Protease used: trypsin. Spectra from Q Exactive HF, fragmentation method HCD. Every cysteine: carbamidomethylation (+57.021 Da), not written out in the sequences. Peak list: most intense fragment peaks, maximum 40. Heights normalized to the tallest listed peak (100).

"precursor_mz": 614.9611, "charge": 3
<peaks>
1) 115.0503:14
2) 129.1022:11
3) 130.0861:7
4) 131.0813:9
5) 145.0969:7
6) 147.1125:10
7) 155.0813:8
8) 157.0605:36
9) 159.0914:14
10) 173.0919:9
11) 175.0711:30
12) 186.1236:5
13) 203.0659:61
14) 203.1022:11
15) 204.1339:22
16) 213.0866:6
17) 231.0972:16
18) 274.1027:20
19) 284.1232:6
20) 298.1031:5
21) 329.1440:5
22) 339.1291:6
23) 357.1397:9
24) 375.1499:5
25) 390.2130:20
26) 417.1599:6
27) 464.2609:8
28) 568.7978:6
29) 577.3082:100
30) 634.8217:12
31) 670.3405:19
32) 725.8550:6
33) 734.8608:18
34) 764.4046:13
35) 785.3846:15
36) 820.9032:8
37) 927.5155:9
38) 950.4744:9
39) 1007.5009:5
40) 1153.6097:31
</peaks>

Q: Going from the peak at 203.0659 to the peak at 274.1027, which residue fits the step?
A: Difference 71.0368, in line with alanine (A) (residue mass 71.0371).

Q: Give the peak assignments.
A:
- y1 +K, 147.1125
- y2 +G, 204.1339
- y3 +W, 390.2130
- y8, 927.5155
- y8^2, 464.2609
- y10 +PE, 1153.6097
- y10^2, 577.3082
- y11^2 +D, 634.8217
- y12^2 +A, 670.3405
- y13^2 +E, 734.8608
- y14^2 +T, 785.3846
- y15^2 +A, 820.9032
- b2 +SD, 203.0659
- b3 +A, 274.1027
- b4 +T, 375.1499
- y1-H2O, 129.1022
- y1-NH3, 130.0861
- y2-H2O, 186.1236
- y10-NH3^2, 568.7978
- y13-H2O^2, 725.8550
- b4-H2O, 357.1397
- a2, 175.0711
- int AT-CO, 145.0969
- int AT-H2O, 155.0813
- int AT, 173.0919
- int TE-CO, 203.1022
- int DP, 213.0866
- int TE, 231.0972
- int ADP, 284.1232
- int DATE, 417.1599
- immonium W, 159.0914

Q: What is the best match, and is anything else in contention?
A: SDATEADPEGRVPQWGK
Probability correct: 0.99

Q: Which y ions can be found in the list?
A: y1, y2, y3, y8, y10, y11, y12, y13, y14 and y15.

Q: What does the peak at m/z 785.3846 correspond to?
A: The m/z 785.3846 peak is y14^2, meaning the last 14 residues (TEADPEGRVPQWGK), charge 2+.